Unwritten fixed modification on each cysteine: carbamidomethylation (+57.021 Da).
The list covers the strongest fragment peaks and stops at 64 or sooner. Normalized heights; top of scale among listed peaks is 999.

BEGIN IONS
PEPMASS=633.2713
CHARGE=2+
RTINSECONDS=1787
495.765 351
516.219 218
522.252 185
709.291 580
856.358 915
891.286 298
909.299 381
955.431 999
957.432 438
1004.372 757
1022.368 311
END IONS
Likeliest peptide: not identified

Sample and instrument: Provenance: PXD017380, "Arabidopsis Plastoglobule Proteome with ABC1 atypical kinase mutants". Organism of origin: Arabidopsis thaliana. Sample conditions: strain: Col-0; time: 2.5 weeks growth; medium: soil, 16 hour photoperiod. The protein sample was treated with trypsin for digestion. The instrument used was Q Exactive.